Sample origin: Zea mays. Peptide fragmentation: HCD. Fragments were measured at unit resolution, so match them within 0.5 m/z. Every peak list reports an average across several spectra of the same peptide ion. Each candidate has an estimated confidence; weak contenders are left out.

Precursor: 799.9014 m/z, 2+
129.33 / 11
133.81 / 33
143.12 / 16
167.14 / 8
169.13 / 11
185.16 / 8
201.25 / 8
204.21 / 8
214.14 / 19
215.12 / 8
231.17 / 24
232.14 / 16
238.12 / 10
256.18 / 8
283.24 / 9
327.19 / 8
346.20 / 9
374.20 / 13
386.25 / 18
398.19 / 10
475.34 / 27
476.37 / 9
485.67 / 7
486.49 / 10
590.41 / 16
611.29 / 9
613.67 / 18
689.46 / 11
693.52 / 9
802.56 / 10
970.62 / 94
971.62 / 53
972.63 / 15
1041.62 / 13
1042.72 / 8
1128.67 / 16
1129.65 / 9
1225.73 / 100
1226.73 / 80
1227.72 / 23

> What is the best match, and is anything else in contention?
AAAC(cam)PSAPALVDAATGR
Estimated probability: 0.99

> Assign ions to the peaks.
143.12 = b2 | 214.14 = b3 | 346.20 = a4 | 374.20 = b4 | 386.25 = y4-H2O | 475.34 = y5 | 476.37 = y5 iso1 | 485.67 = y10^2 | 590.41 = y6 | 611.29 = b7-H2O | 613.67 = y13^2 | 689.46 = y7 | 693.52 = y14^2 | 802.56 = y8 | 970.62 = y10 | 971.62 = y10 iso1 | 1041.62 = y11 | 1042.72 = y11 iso1 | 1128.67 = y12 | 1129.65 = y12 iso1 | 1225.73 = y13 | 1226.73 = y13 iso1

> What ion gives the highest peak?
You are looking at y13 at m/z 1225.73, which corresponds to the last 13 residues (PSAPALVDAATGR), charge 1+.

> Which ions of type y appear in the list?
y5, y6, y7, y8, y10, y11, y12, y13 and y14.

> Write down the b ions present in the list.
b2, b3 and b4.

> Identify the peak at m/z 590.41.
The peak at m/z 590.41 comes from y6, that is, the last 6 residues (DAATGR), charge 1+.